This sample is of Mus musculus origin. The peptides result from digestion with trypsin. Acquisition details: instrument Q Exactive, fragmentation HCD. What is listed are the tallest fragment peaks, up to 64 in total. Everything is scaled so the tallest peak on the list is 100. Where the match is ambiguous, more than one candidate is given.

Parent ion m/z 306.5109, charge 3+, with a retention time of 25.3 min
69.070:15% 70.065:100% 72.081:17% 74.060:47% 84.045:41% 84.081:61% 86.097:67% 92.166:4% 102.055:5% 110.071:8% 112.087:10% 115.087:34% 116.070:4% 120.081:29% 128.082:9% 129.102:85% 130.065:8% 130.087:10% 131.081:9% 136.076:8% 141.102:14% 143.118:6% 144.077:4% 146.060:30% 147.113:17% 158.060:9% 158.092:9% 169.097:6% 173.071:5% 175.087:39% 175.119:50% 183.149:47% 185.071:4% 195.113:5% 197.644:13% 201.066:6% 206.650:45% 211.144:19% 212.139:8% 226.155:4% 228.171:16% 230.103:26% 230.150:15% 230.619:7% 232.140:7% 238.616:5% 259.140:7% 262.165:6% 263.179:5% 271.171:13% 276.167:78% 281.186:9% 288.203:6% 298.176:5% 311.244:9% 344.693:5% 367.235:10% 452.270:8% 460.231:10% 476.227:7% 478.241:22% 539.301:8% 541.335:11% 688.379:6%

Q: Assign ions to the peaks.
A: Imm-P 70.065; y2 276.167; Imm-L/I 86.097; Imm-K-NH3 84.081; y1 175.119; a1 74.060; y3 478.241; b2 230.150; Imm-R-NH3 112.087; y3-H2O 460.231; y1-NH3 158.092; b2-H2O 212.139; y2-NH3 259.140; y3-H2O++ 230.619; y5 688.379; y5++ 344.693

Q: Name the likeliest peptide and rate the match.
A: TKPIW[Oxidation]TR (confidence 90%)

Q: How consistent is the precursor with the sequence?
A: Error -2.4 ppm vs. calculated m/z 306.5116.

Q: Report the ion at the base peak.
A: That's Imm-P at m/z 70.065, in other words the immonium ion of proline.